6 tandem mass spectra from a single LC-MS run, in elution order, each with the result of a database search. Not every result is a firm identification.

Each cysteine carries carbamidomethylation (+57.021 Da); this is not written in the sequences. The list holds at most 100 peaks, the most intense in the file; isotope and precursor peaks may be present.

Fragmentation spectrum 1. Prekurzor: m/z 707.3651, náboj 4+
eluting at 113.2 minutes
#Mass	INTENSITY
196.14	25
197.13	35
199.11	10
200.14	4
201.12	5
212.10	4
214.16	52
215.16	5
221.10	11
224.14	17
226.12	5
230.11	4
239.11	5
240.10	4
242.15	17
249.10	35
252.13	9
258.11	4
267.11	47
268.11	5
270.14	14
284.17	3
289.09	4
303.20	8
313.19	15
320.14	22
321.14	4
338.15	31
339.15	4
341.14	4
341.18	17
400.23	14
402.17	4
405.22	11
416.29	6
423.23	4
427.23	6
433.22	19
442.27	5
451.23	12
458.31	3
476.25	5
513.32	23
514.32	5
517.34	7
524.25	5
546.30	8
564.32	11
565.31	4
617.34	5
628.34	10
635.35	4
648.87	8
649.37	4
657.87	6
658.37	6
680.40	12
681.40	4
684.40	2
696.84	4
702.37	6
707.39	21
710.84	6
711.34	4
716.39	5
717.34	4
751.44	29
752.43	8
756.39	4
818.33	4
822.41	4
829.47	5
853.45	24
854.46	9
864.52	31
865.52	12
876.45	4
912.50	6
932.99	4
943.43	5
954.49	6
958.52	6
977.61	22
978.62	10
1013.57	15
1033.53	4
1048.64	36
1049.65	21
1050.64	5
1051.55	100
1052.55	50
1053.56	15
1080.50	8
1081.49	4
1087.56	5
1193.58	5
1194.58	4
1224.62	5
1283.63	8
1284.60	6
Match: QLPTAAPDKTEVTGDHIPTPQDLPQR picked at isotope +1 (90%)
Share of listed intensity explained: 37%; Taxon: Homo sapiens
Assigned peaks: 1051.55 y9, 214.16 a2, 1052.55 y9 13C, 853.45 y7, 513.32 y4, 242.15 b2, 224.14 b2-H2O, 341.18 internal-PDK, 1053.56 y9 13C2, 270.14 internal-PTA, 400.23 y3, 564.32 b6-H2O, 628.34 y5, 854.46 y7 13C, 252.13 internal-PTA-H2O, 1283.63 y24-H2O++, 427.23 y7++, 954.49 y8, 514.32 y4 13C, 215.16 a2 13C, 617.34 b12-H2O++, 822.41 b16-H2O++, 1033.53 y9-H2O, 756.39 y6, 341.14 internal-PQD

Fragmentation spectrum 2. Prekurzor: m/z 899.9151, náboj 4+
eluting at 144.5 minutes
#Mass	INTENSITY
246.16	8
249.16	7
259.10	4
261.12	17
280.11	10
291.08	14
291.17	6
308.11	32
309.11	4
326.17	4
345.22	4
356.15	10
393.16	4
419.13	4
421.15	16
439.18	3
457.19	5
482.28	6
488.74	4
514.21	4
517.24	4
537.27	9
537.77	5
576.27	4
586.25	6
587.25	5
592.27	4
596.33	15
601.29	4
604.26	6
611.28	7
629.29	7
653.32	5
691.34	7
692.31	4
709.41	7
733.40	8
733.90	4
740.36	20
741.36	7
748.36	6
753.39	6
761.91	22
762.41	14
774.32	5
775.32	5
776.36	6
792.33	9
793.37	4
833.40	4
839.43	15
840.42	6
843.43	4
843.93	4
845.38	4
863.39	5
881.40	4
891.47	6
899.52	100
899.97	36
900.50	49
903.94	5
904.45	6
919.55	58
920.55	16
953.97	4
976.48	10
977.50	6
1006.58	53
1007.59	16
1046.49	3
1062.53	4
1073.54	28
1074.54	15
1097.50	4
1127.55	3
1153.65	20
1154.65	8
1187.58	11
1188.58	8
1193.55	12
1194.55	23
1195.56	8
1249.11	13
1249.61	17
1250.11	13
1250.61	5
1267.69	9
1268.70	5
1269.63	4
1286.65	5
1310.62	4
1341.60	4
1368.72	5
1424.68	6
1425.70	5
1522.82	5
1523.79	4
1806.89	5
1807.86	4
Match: FCPYCGNSLPVEEHVGSQTFVNPHVSSFQGSK picked at isotope +1 (75%); FCPYCGN(deam)SLPVEEHVGSQTFVNPHVSSFQGSK (15%)
The extra dalton could be deamidation or an isotope peak.
Taxon: Homo sapiens
Assigned peaks (top candidate): 308.11 b2, 1073.54 y10, 740.36 y7, 1249.61 y23++ 13C, 421.15 internal-CPY, 839.43 y8, 1074.54 y10 13C, 1249.11 y23++, 1250.11 y23++ 13C2, 1187.58 y11, 280.11 a2, 976.48 y9, 537.27 y10++, 1188.58 y11 13C, 741.36 y7 13C, 691.34 internal-PVEEHV, 840.42 y8 13C, 291.17 y3, 904.45 y17++ 13C, 1806.89 y17, 1286.65 y12, 537.77 y10++ 13C, 1250.61 y23++ 13C3, 903.94 y17++, 1425.70 y27-H2O++, 653.32 y6, 326.17 y9+++, 1269.63 y12-NH3, 488.74 y9++, 309.11 b2 13C, 259.10 internal-GNS, 592.27 internal-PVEEH, 419.13 internal-CGNS

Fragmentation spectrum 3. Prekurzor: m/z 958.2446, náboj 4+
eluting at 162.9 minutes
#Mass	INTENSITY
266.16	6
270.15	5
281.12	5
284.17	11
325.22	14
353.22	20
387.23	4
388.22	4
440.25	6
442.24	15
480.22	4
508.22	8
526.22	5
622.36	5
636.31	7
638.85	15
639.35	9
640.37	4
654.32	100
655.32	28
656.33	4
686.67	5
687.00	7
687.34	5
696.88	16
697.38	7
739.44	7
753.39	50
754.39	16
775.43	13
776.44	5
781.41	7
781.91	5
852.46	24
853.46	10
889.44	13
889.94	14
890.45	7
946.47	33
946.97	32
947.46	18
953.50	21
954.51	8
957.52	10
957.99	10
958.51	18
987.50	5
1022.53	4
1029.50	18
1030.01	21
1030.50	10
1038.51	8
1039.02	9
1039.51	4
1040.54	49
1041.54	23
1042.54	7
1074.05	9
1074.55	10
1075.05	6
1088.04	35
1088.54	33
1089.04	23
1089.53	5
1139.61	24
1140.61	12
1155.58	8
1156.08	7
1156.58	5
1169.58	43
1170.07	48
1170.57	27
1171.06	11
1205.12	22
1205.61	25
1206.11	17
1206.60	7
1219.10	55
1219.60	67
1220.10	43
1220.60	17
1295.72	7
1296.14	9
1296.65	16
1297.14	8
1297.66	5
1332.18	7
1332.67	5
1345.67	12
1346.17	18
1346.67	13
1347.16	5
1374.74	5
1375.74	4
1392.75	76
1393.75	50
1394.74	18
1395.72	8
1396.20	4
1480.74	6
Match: IRRPHDYQPLPGMSENPSVYVPGVVSTVVPDSAHK picked at isotope +1 (90%)
Share of listed intensity explained: 82%; Taxon: Homo sapiens
Assigned peaks: 654.32 y6, 1392.75 y14, 1219.60 b21++ 13C, 1219.10 b21++, 1393.75 y14 13C, 753.39 y7, 1040.54 y10, 1170.07 b20++ 13C, 1220.10 b21++ 13C2, 1169.58 b20++, 1088.04 b19++, 1088.54 b19++ 13C, 946.47 b16++, 946.97 b16++ 13C, 655.32 y6 13C, 1170.57 b20++ 13C2, 1139.61 y11, 852.46 y8, 1089.04 b19++ 13C2, 1041.54 y10 13C, 953.50 y9, 1030.01 b18-H2O++ 13C, 353.22 internal-VPGV, 1394.74 y14 13C2, 1029.50 b18-H2O++, 1346.17 b24++ 13C, 947.46 b16++ 13C2, 1220.60 b21++ 13C3, 754.39 y7 13C, 696.88 y14++, 1296.65 b23++ 13C, 638.85 b10++, 442.24 y4, 889.94 b15++ 13C, 775.43 b6, 1346.67 b24++ 13C2, 889.44 b15++, 1140.61 y11 13C, 1345.67 b24++, 284.17 y2, 957.99 precursor++++, 1030.50 b18-H2O++ 13C2, 853.46 y8 13C, 639.35 b10++ 13C, 1039.02 b18++ 13C, 1296.14 b23++, 508.22 internal-PDSAH, 954.51 y9 13C, 1038.51 b18++, 697.38 y14++ 13C, 890.45 b15++ 13C2, 636.31 y6-H2O, 1042.54 y10 13C2, 781.41 b13++, 440.25 internal-PGVVS, 1347.16 b24++ 13C3, 781.91 b13++ 13C, 776.44 b6 13C, 1374.74 y14-H2O, 388.22 b6++, 656.33 y6 13C2, 1375.74 y14-H2O 13C, 1022.53 y10-H2O, 1039.51 b18++ 13C2, 387.23 internal-VVST

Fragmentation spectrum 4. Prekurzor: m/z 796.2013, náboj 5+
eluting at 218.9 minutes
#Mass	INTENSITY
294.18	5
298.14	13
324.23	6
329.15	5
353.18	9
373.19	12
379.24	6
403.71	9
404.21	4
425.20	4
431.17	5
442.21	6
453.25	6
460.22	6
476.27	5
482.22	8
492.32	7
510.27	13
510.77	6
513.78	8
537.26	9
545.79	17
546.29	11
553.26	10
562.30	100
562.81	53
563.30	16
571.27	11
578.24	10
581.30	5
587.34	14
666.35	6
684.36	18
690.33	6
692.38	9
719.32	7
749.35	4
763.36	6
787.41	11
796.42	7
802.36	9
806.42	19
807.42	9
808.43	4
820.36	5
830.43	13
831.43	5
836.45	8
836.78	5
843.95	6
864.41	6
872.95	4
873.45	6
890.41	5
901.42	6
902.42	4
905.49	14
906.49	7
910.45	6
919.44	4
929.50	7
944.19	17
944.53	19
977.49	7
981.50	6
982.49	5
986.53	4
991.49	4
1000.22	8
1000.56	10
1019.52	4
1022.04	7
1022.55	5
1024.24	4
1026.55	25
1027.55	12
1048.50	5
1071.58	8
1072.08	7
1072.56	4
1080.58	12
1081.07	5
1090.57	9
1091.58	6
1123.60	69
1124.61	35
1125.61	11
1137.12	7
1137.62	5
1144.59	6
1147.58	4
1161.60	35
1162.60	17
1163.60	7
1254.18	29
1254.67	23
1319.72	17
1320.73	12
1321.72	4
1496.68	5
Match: PLHSSGINVNAAPFQSMQTVFNMNAPVPPVNEPETLK picked at isotope +1 (55%); PLHSSGINVNAAPFQ(deam)SMQTVFNMNAPVPPVNEPETLK (10%); PLHSSGINVNAAPFQSMQ(deam)TVFNMNAPVPPVNEPETLK (10%); PLHSSGINVNAAPFQSMQTVFNMN(deam)APVPPVNEPETLK (5%)
Taxon: Homo sapiens
Assigned peaks (top candidate): 562.30 y10++, 1123.60 y10, 562.81 y10++ 13C, 1124.61 y10 13C, 1161.60 b12, 1026.55 y9, 806.42 b8, 1162.60 b12 13C, 1319.72 y12, 545.79 b11++, 563.30 y10++ 13C2, 587.34 y5, 905.49 b9, 830.43 y7, 510.27 b10++, 373.19 internal-PFQ, 1027.55 y9 13C, 1320.73 y12 13C, 546.29 b11++ 13C, 1125.61 y10 13C2, 1090.57 b11, 692.38 b7, 807.42 b8 13C, 403.71 b8++, 513.78 y9++, 929.50 y8, 1163.60 b12 13C2, 719.32 internal-PFQSMQ, 906.49 b9 13C, 510.77 b10++ 13C, 1091.58 b11 13C, 460.22 internal-PFQS, 453.25 b9++, 1144.59 b12-NH3, 581.30 b12++, 431.17 internal-NMNA, 831.43 y7 13C, 294.18 internal-PVP, 1072.56 b11-H2O, 1019.52 b10, 808.43 b8 13C2, 404.21 b8++ 13C, 1321.72 y12 13C2

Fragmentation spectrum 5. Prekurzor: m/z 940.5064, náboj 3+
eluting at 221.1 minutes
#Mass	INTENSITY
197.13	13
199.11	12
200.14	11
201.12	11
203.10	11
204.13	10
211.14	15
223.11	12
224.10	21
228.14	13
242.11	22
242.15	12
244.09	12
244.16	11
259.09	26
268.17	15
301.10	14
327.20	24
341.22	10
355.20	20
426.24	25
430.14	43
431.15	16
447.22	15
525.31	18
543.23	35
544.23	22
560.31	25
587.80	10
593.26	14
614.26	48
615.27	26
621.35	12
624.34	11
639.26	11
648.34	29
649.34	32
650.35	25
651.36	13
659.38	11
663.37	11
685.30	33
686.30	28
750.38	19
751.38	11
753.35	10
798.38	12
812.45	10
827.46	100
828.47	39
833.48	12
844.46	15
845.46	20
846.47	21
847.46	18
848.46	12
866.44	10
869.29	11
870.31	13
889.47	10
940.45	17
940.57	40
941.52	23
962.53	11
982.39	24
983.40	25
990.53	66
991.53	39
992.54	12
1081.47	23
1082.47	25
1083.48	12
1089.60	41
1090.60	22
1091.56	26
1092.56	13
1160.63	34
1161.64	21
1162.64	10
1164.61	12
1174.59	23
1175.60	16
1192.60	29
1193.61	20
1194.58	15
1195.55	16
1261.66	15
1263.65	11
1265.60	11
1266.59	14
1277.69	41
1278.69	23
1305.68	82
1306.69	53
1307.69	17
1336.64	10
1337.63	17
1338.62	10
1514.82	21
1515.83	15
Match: SYTLREPPFTLPSGLAVYPAVLQDGK (99%)
Error: +2.4 ppm; Share of listed intensity explained: 50%; Taxon: Homo sapiens
Assigned peaks: 827.46 y8, 1305.68 b11, 990.53 y9, 1306.69 b11 13C, 1089.60 y10, 1277.69 a11, 828.47 y8 13C, 991.53 y9 13C, 1160.63 y11, 1192.60 b10, 1091.56 b9, 426.24 internal-PSGLA, 560.31 y5, 1278.69 a11 13C, 1174.59 b10-H2O, 242.11 internal-PSG, 1090.60 y10 13C, 1161.64 y11 13C, 1514.82 y15, 224.10 internal-PSG-H2O, 355.20 internal-LPSG, 1193.61 b10 13C, 750.38 b6, 525.31 internal-PSGLAV, 1307.69 b11 13C2, 1175.60 b10-H2O 13C, 268.17 internal-PAV, 1515.83 y15 13C, 447.22 y4, 1092.56 b9 13C, 621.35 b5, 223.11 a2, 992.54 y9 13C2, 242.15 internal-GLA, 1164.61 a10, 624.34 internal-PAVLQD, 751.38 b6 13C, 659.38 y6, 1162.64 y11 13C2, 341.22 internal-VLQ, 204.13 y2, 587.80 b10-H2O++

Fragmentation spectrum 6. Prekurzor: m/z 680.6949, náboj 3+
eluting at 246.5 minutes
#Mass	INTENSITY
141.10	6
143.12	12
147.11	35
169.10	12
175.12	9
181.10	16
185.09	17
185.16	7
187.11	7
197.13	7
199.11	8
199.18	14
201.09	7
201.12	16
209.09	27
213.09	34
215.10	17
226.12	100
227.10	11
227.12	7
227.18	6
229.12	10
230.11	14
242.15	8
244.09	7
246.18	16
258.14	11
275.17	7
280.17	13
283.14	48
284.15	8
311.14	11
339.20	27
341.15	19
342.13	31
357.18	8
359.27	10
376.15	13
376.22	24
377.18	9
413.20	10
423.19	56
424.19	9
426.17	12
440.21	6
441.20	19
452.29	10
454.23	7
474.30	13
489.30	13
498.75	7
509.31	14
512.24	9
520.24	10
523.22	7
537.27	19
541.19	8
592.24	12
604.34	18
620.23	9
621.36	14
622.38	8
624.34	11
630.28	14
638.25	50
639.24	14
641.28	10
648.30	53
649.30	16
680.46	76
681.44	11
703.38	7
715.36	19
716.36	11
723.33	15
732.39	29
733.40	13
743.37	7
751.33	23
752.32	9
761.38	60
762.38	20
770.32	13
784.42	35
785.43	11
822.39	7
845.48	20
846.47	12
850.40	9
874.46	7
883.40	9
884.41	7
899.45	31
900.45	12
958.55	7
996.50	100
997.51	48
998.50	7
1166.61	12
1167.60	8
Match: (pyro)-QPVDPQLLGIPDYFDIVK (99%)
Error: +0.6 ppm; Share of listed intensity explained: 50%
Assigned peaks: 996.50 y8, 761.38 b7, 423.19 b4, 648.30 b6, 638.25 internal-PDYFD, 997.51 y8 13C, 147.11 y1, 784.42 y6, 899.45 y7, 209.09 b2, 339.20 internal-PQL, 751.33 internal-PDYFDI, 762.38 b7 13C, 537.27 internal-PVDPQ, 341.15 internal-DPQ, 604.34 y5-NH3, 181.10 a2, 649.30 b6 13C, 246.18 y2, 630.28 b6-H2O, 509.31 internal-PQLLG, 621.36 y5, 639.24 internal-PDYFD 13C, 474.30 y4, 280.17 a3, 1166.61 y10, 846.47 a8, 426.17 internal-DYF, 785.43 y6 13C, 359.27 y3, 520.24 b5, 452.29 internal-PQLL, 424.19 b4 13C, 541.19 internal-DYFD, 1167.60 y10 13C, 523.22 internal-PDYF, 743.37 b7-H2O, 498.75 y8++, 874.46 b8, 454.23 internal-DPQL, 440.21 internal-VDPQ

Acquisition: Sampled organism(s): Homo sapiens. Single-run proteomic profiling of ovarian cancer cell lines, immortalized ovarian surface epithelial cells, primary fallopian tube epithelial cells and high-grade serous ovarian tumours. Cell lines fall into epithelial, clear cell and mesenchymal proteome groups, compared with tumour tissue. Experimental condition: material: cell line; strain: OVCAR5. Digestion of the proteins employed trypsin. Fragmentation used: HCD.